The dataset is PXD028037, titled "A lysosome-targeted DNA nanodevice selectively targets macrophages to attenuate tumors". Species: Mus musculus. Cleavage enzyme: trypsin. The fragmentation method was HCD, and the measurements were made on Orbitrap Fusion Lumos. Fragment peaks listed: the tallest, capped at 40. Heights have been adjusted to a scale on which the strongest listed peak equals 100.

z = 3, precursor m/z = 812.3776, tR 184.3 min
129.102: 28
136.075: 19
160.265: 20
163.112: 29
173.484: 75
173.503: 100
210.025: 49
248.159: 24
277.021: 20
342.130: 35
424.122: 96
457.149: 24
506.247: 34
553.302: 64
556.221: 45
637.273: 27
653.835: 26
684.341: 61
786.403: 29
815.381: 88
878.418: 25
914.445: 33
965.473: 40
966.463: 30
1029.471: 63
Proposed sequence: GVVDYFGLDPEDVDVMMGTFTK [fairly high]
PTMs: none
Formula: C109H163N23O36S2
Theoretical neutral mass: 2434.1073 Da
Error: +1.5 ppm
Backbone bonds with an ion: 7 of 21
Order not fixed by the main ion series: G1-D9, P10-V13, G18-F20, T21-K22
Fragment assignments:
a2: 129.102
imm Y: 136.075
y2: 248.159
internal-DPE: 342.130
y5: 553.302
y6: 684.341
y7: 815.381
y8: 914.445
b9: 966.463
y9: 1029.471